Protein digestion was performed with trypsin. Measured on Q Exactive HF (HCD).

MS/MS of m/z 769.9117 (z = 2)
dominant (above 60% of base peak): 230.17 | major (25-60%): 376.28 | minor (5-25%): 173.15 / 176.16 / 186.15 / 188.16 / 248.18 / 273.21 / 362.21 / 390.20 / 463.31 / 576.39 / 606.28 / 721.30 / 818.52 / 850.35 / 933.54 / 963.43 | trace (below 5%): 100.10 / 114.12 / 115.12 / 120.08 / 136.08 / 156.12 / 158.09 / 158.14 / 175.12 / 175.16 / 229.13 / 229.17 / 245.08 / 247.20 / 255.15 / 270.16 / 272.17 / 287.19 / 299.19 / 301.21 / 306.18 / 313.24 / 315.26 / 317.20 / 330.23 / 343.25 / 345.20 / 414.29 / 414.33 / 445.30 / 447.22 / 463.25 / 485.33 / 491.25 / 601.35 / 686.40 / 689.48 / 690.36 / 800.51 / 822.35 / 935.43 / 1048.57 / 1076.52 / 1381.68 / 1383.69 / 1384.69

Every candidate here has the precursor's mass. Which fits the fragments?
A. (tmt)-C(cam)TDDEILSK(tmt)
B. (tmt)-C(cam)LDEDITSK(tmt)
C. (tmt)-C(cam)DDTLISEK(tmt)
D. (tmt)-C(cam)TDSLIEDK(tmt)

A

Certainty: 99%
Marked peaks: 376.28 y(1) | 463.31 y(2) | 576.39 y(3) | 689.48 y(4) | 818.52 y(5) | 933.54 y(6) | 1048.57 y(7) | 390.20 b(1) | 491.25 b(2) | 606.28 b(3) | 721.30 b(4) | 850.35 b(5) | 963.43 b(6) | 1076.52 b(7) | 445.30 y(2)-H2O | 800.51 y(5)-H2O | 362.21 a(1) | 463.25 a(2) | 822.35 a(5) | 935.43 a(6) | 245.08 internal DE | 230.17 tag ion